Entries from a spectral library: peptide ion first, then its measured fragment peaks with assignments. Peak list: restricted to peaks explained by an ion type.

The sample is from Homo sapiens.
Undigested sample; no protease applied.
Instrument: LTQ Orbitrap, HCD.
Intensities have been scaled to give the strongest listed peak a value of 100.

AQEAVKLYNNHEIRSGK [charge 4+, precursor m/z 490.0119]
110.071: 63.09 [imm. H]; 129.102: 100.00 [y1-H2O]; 136.075: 32.10 [imm. Y]; 183.076: 29.69 [b2-NH3];
200.102: 22.12 [b2]; 413.724: 9.47 [y7++]; 527.770: 10.36 [y9++]; 560.350: 20.28 [y5];
609.302: 31.71 [y10++]; 657.335: 10.48 [y11-NH3++]; 665.845: 35.94 [y11++]; 689.393: 32.32 [y6];
721.380: 12.35 [y12-NH3++]; 729.892: 38.18 [y12++]; 826.450: 12.07 [y7]
Chance of being right: 99%

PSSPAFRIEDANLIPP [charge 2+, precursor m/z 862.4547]
116.070: 10.72 [y1]; 120.080: 6.57 [imm. F]; 141.102: 2.34 [internal-PA-CO]; 157.096: 1.81 [a2];
167.081: 1.49 [b2-H2O]; 169.096: 3.56 [internal-PA]; 183.149: 1.28 [internal-IP-CO]; 185.091: 2.30 [b2];
211.143: 1.70 [internal-IP]; 213.123: 100.00 [y2]; 228.133: 1.69 [internal-NL]; 254.112: 2.50 [b3-H2O];
577.283: 1.56 [b11-H2O++]; 586.287: 1.37 [b11++]; 634.803: 1.88 [b12-NH3++]; 643.310: 7.94 [b12++];
699.853: 2.00 [b13++]; 743.383: 1.44 [b7]; 856.461: 1.63 [b8]; 985.506: 1.89 [b9];
1072.532: 1.91 [a10]; 1083.511: 1.30 [b10-NH3]; 1100.530: 11.10 [b10]; 1171.571: 2.35 [b11];
1285.612: 7.64 [b12]; 1370.701: 11.89 [a13]; 1398.699: 15.48 [b13]; 1483.785: 33.89 [a14];
1511.779: 23.52 [b14]
Chance of being right: 99%

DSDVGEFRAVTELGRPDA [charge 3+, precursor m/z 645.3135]
120.081: 9.39 [imm. F]; 171.112: 4.11 [internal-AV]; 175.071: 19.46 [a2]; 185.055: 18.86 [b2-H2O];
203.066: 11.49 [b2]; 300.081: 34.74 [b3-H2O]; 302.133: 9.09 [y3]; 318.092: 34.81 [b3];
515.256: 15.71 [y5]; 628.338: 11.95 [y6]; 666.356: 27.25 [y12++]; 730.877: 8.04 [y13++];
750.382: 4.13 [y14-H2O++]; 750.884: 5.40 [y14-H2O++ isotope]; 757.380: 7.30 [y7]; 759.387: 100.00 [y14++];
808.921: 29.05 [y15++]; 858.431: 21.52 [y8]; 866.434: 26.12 [y16++]; 977.425: 4.17 [b9];
1028.533: 4.85 [y10]
Chance of being right: 99%